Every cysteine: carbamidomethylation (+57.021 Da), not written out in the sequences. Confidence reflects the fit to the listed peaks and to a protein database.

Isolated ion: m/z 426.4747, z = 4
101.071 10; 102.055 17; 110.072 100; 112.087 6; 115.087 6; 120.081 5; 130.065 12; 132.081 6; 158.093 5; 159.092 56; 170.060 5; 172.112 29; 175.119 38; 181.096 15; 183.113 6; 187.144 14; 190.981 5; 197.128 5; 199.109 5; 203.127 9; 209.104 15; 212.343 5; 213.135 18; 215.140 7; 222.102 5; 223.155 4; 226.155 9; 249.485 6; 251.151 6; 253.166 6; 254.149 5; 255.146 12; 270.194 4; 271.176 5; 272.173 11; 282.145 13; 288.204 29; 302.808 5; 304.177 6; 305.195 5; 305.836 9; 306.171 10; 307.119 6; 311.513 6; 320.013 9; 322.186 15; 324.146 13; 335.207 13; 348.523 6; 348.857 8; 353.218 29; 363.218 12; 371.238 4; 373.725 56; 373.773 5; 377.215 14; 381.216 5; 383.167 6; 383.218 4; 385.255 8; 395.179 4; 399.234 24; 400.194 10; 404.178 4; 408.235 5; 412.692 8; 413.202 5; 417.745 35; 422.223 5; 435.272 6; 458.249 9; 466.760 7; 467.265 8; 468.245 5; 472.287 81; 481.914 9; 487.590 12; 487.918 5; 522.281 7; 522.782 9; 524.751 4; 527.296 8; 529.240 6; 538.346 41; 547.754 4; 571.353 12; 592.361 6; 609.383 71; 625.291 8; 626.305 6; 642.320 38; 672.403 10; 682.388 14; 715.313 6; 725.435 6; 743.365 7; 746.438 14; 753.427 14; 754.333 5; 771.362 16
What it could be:
1. (+27.99)-TIRQDEWHALHLR | more likely than not, 70%
Measured neutral mass: 1701.870 Da
Peak assignments: y1+ at 175.119, y2+ at 288.204, y3++ at 213.135, y4+ at 538.346, y5+ at 609.383, y5++ at 305.195, y6+ at 746.438, y6++ at 373.725, y6+++ at 249.485, y7++ at 466.760, y7+++ at 311.513, y11+++ at 487.590, b3+ at 399.234, b4+ at 527.296, b5+ at 642.320, b6+ at 771.362, b8++ at 547.754, y1-NH3+ at 158.093, y2-H2O+ at 270.194, y2-NH3+ at 271.176, y3-NH3+ at 408.235, y5-NH3+ at 592.361, y7-NH3++ at 458.249, y8-H2O++ at 522.281, b4-H2O++ at 255.146, b5-NH3+ at 625.291, b6-NH3+ at 754.333, a1+ at 102.055, a2+ at 215.140, a3+ at 371.238, a6+ at 743.365, prec-NH3++++ at 422.223, HA internal at 209.104, LH-CO internal at 223.155, LH internal at 251.151, HAL internal at 322.186, WH internal at 324.146, RQD internal at 400.194, ALHL internal at 435.272, RQDE internal at 529.240, immonium Q at 101.071, immonium H at 110.072, immonium R-NH3 at 112.087, immonium W at 159.092, y7++ isotope at 467.265, y8-H2O++ isotope at 522.782

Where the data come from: Organisms in this study: Mus musculus and Rattus norvegicus. Digest: trypsin.